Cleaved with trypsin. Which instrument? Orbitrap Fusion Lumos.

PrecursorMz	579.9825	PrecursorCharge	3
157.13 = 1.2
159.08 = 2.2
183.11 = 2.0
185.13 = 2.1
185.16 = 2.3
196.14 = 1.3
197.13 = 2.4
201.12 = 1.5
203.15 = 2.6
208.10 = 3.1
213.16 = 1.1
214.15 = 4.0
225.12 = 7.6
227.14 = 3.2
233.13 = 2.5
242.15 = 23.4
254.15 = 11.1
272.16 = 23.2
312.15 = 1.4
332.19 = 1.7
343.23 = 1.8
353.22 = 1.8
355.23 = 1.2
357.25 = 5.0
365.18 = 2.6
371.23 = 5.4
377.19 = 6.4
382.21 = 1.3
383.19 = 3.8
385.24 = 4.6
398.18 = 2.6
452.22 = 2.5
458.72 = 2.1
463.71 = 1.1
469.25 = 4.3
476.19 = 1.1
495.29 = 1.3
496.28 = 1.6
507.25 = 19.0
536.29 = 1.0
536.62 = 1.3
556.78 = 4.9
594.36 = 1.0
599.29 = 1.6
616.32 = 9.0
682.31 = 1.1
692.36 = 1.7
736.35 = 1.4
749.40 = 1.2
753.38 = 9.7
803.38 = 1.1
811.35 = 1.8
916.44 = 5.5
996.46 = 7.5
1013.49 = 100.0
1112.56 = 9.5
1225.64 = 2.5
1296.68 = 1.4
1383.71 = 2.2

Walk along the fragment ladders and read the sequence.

The precursor has m/z 579.9825 and charge 3+, which gives a neutral mass of 1736.926 Da.

y ions: C-terminus first, starting mass water plus a proton (19.018):
y 203.15: +184.13 = possibly A + L/I (order not shown)
y 332.19: +129.04 = E
y 469.25: +137.06 = H
y 616.32: +147.07 = F
y 753.38: +137.06 = H
y 916.44: +163.06 = Y
y 1013.49: +97.05 = P
y 1112.56: +99.07 = V
y 1225.64: +113.08 = L/I
y 1296.68: +71.04 = A
y 1383.71: +87.03 = S
MH+ exceeds the last y ion by 354.22, corresponding to an open gap

b fragments, read from the N-terminus, starting with one proton (1.007):
b2 242.15: +241.14 = possibly L/I + Q (order not shown)
b3 355.23: +113.08 = L/I

Combined: [241.14]LSALVPYHFHE[184.13]. These steps give only the mass of each gap. Mass does not tell L from I, so L stands for either.

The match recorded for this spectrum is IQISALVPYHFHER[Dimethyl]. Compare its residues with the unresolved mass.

Gap 241.14 -> IQ (241.143)
Gap 184.13 -> R[Dimethyl] (184.132)
Peptide mass: 1736.936 Da (calculated).

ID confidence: probable
Peak annotations: y7+ 1013.49, b2+ 242.15, internal-ISA 272.16, y7++ 507.25, internal-ISA-H2O 254.15, y5+ 753.38, y8+ 1112.56, y4+ 616.32, b2-NH3+ 225.12, y7-NH3+ 996.46, y5++ 377.19, y6+ 916.44, internal-SALV 371.23, y8++ 556.78, internal-ISAL 385.24, y3+ 469.25, a2+ 214.15, internal-PYH 398.18, y1+ 203.15, y9+ 1225.64, y3-NH3+ 452.22, internal-VP 197.13, internal-LV-CO 185.16, y11+ 1383.71, internal-SA 159.08, y6++ 458.72, internal-AL 185.13, internal-IS-H2O 183.11, internal-PYHFHE 811.35, y11++ 692.36, y2+ 332.19, b5-NH3+ 496.28, y4-NH3+ 599.29, internal-IS 201.12, y10+ 1296.68, y5-NH3+ 736.35, b5-H2O+ 495.29, internal-AL-CO 157.13, b3+ 355.23, internal-LV 213.16, internal-PYHFH 682.31